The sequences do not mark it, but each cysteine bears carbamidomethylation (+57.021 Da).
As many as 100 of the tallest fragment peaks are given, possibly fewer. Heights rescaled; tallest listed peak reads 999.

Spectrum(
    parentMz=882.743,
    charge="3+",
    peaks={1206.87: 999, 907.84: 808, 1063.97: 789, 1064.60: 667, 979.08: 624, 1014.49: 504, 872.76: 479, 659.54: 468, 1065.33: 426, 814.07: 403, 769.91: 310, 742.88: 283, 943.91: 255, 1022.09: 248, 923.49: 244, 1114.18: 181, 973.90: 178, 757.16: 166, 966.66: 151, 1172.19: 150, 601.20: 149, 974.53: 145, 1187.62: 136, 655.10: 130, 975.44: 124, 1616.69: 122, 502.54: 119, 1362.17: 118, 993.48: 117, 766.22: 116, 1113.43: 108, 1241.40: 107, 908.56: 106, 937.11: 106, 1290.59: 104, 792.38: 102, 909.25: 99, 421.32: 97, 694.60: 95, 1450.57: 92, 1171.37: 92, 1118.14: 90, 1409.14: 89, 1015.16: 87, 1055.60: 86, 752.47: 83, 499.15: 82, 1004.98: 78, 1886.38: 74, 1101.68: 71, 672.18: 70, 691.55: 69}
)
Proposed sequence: SFADVVAAAAAAAAAATGDRTS(ph)NSGAGSK
How sure: long shot, 30%
Also possible: SFADVVAAAAAAAAAATGDRTSNS(ph)GAGSK (long shot, 25%); SFADVVAAAAAAAAAATGDRTSNSGAGS(ph)K (long shot, 20%); SFADVVAAAAAAAAAATGDRT(ph)SNSGAGSK (long shot, 10%)
Neutral mass: 2645.207 Da
Peaks accounted for, taking the likeliest candidate: b4 at 421.32; b6-H2O at 601.20; y13^2+ at 659.54; b7-H2O at 672.18; y14^2+ at 694.60; y25^3+ at 742.88; y17-H3PO4^2+ at 752.47; y16^2+ at 766.22; y17-H2O^2+ at 792.38; y19^2+ at 872.76; y20^2+ at 907.84; y21^2+ at 943.91; b11 at 974.53; y22^2+ at 979.08; b22-H2O^2+ at 1004.98; b23-H3PO4^2+ at 1022.09; y24^2+ at 1063.97; y25^2+ at 1113.43; y26^2+ at 1171.37; b14 at 1187.62; y27^2+ or b27^2+ at 1206.87; y14-H3PO4 at 1290.59

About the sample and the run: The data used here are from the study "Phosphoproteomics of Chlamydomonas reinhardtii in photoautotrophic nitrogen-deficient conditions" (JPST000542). Recorded for this sample: organism: Chlamydomonas reinhardtii; material: cells; medium: photoautotrophic, nitrogen-deficient, air with 5% CO2. Protein digestion was performed with trypsin. The experiment used LTQ Orbitrap as its mass spectrometer. Fragments were measured at unit resolution, so match them within 0.5 m/z.